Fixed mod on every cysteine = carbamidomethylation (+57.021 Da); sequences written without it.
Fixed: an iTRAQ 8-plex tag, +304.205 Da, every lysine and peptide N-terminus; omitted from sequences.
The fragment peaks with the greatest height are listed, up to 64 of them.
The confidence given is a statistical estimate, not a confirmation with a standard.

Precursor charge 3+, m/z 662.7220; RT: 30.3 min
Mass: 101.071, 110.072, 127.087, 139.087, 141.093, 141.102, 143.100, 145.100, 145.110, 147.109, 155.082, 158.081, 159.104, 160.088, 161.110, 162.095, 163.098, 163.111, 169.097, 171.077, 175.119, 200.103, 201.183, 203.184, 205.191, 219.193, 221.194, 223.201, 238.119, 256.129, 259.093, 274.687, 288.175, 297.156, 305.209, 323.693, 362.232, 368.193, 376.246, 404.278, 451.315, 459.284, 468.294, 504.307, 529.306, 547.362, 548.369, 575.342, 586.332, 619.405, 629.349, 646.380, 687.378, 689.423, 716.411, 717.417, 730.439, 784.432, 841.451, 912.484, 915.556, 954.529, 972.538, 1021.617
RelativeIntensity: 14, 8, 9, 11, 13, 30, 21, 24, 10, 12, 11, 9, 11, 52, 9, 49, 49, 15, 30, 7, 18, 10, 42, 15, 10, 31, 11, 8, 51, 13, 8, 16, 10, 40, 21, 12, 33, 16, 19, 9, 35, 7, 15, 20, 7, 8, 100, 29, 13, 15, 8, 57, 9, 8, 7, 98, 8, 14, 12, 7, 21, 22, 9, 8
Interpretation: AQAAAPASVPAQAPK
Estimated confidence: 99%
Calculated monoisotopic mass: 1985.1519 Da | Intensity explained: 47% | Cleavages seen: 10 of 14 | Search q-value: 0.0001 | Protein match: Large ribosomal subunit protein eL29 (RPL29, P47914) | Residues whose order the peaks leave open: P6-S8, P10-Q12
Peak annotations:
101.07	imm Q
238.12	int PAS-H2O
256.13	int PAS
274.69	y2++
297.16	int PAQ
305.21	intact tag
368.19	int PAQA
376.25	b1
451.32	y1
504.31	b2
548.37	y2
575.34	b3
619.41	y3
629.35	b4-NH3
646.38	b4
689.42	a5
717.42	b5
730.44	y4-NH3
915.56	y6
954.53	b8-H2O
972.54	b8

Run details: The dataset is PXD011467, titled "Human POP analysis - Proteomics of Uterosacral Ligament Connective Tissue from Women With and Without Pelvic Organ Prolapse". This one is from Homo sapiens. Sample details: material: uterosacral ligament connective tissue. Protease used: trypsin. Mass spectrometer: Q Exactive.